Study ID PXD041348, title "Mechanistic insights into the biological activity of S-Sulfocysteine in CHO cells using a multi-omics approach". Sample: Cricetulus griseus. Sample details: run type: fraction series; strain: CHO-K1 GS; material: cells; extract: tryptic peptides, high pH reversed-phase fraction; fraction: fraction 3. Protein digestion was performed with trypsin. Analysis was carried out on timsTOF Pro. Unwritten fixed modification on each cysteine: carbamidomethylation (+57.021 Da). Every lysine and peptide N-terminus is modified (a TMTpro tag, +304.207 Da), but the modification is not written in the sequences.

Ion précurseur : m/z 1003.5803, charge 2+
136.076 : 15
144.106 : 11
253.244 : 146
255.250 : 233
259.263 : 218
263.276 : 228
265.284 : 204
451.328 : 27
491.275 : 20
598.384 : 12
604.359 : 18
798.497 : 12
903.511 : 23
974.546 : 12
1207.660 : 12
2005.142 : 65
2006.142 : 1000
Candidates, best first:
- ADIIADAAYSIFK - 0.90
Monoisotopic mass: 2005.1381 Da
Neutral mass: 2005.146 Da
Residues the ladder does not order: A1-D2, I4-D6, A8-Y9, S10-I11
Annotated peaks: 136.076 = imm Y, 451.328 = y(1), 491.275 = b(2), 598.384 = y(2), 604.359 = b(3), 798.497 = y(4), 903.511 = b(6), 974.546 = b(7), 2006.142 = parent